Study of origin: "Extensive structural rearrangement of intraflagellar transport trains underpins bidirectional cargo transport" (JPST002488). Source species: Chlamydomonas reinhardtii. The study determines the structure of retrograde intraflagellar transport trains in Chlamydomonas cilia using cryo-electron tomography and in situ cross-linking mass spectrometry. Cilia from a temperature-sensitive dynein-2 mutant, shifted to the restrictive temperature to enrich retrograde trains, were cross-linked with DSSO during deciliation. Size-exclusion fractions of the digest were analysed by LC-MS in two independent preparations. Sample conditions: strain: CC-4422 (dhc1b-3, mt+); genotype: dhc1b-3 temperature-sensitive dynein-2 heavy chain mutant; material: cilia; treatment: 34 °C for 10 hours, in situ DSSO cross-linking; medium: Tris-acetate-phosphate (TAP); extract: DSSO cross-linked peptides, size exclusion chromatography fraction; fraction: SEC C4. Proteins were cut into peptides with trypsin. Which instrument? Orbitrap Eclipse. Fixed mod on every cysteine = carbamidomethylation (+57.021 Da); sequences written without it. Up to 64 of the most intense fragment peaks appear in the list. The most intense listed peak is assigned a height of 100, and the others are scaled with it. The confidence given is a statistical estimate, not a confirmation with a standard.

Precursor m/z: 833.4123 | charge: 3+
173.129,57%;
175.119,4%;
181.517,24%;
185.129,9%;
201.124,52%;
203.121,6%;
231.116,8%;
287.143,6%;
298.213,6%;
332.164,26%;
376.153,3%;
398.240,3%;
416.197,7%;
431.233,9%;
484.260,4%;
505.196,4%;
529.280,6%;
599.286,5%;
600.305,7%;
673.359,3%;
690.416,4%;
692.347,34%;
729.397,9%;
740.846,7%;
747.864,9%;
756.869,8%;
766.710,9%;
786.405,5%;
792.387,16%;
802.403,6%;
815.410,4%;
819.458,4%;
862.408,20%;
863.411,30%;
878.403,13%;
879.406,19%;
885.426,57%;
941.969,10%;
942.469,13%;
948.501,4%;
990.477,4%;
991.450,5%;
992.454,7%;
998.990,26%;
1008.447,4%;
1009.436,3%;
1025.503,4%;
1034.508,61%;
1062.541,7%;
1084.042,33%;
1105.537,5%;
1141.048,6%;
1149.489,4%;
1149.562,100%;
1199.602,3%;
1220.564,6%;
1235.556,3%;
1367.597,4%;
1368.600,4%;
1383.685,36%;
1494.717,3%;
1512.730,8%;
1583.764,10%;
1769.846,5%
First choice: TVMVANIWAEPSHNEETLSTLR - 0.99
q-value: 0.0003 | Order not shown by the fragments: T1-V2, P11-S12, T17-L21
Interpreted peaks:
1149.562  y20^2
1034.508  y18^2
173.129  a2
885.426  y15^2
201.124  b2
1383.685  y12
692.347  y12^2
1084.042  y19^2
998.990  y17^2
332.164  b3
792.387  y14^2
942.469  y16^2 M+1
1583.764  y14
941.969  y16^2
431.233  b4
747.864  y13-18^2
766.710  y20^3
729.397  b7
1512.730  y13
756.869  y13^2
231.116  internal VM
1062.541  y9
600.305  y10^2
416.197  internal MVAN
203.121  internal VM-28
1141.048  y20-17^2
1769.846  y15
599.286  b6-17
1025.503  y18-18^2
819.458  y7
175.119  y1
690.416  y6
484.260  b5-18
990.477  y17-17^2
948.501  y8
398.240  internal VANI
1494.717  y13-18
1199.602  y10